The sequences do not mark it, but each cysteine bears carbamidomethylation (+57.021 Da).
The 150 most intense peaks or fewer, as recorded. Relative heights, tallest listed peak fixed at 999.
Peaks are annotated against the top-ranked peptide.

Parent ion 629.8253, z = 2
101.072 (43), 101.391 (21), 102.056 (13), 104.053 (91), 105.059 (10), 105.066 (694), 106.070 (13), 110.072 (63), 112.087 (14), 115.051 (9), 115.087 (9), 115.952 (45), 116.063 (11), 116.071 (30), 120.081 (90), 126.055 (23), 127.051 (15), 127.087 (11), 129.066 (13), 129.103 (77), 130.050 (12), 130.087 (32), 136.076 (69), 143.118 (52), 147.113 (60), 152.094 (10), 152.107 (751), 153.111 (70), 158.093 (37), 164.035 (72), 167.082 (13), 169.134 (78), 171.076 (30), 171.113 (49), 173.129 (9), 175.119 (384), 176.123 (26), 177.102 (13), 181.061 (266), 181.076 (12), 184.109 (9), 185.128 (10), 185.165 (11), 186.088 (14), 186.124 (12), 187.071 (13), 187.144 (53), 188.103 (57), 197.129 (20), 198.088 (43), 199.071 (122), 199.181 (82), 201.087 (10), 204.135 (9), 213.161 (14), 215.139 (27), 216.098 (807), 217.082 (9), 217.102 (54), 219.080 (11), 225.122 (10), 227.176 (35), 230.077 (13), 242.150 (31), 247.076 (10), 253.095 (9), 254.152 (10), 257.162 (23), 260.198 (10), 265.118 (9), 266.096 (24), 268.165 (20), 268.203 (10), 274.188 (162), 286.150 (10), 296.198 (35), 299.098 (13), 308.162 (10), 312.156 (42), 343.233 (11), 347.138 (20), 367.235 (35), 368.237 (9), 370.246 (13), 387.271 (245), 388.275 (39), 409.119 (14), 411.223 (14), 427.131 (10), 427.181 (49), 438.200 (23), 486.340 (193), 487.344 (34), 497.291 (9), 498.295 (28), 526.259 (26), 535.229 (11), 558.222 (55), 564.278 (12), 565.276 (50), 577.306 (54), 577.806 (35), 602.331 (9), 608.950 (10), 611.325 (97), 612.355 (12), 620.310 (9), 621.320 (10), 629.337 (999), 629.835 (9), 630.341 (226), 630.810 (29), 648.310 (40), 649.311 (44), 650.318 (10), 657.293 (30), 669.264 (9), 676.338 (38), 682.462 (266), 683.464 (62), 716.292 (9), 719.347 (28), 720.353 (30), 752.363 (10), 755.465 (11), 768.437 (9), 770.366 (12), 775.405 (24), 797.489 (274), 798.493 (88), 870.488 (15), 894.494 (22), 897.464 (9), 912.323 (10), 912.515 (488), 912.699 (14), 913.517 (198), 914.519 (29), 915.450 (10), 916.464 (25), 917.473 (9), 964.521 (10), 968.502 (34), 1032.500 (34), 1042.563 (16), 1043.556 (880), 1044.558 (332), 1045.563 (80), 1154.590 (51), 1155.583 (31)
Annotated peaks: 1043.556 y8, 216.098 b2, 912.515 y7, 175.119 y1, 1044.558 y8 isotope, 797.489 y6, 682.462 y5, 387.271 y3, 913.517 y7 isotope, 486.340 y4, 274.188 y2, 199.071 b2-NH3, 104.053 imm(M), 798.493 y6 isotope, 1045.563 y8 2nd isotope, 683.464 y5 isotope, 188.103 a2, 558.222 internal MDDK[+68.0262], 577.306 y9-H2O²⁺, 217.102 b2 isotope, 1154.590 y9-NH3, 427.181 internal DDK[+68.0262], 101.072 imm(Q), 198.088 b2-H2O, 312.156 internal DK[+68.0262], 388.275 y3 isotope, 158.093 y1-NH3, 577.806 y9-H2O²⁺ isotope, 296.198 internal K[+68.0262]V, 487.344 y4 isotope, 914.519 y7 2nd isotope, 176.123 y1 isotope, 257.162 y2-NH3, 347.138 b3, 411.223 internal DK[+68.0262]V, 213.161 internal VL, 112.087 imm(R-NH3), 370.246 y3-NH3, 219.080 internal MD-CO, 185.165 internal VL-CO, 268.203 internal K[+68.0262]V-CO, 247.076 internal MD
Suggested sequence: SQMDDK[+68.0262]VLVR - 0.99
Mods: crotonylation on K6; Molecular formula: C53H91N15O18S; Mass error: -2.1 ppm; Explained intensity: 50%; Bonds covered: 8 of 9; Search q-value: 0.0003; From protein: Signal recognition particle protein (ffh, P0AGD9); Taxon: Escherichia coli; Observed mass: 1257.636 Da; Residues whose order the peaks leave open: S1-Q2

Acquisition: The sample under study is from Escherichia coli. Sample details: material: whole-cell protein; genotype: wild type; extract: crotonyl-lysine peptide enrichment. Proteins were proteolysed with trypsin. Instrument and fragmentation method: Q Exactive, HCD.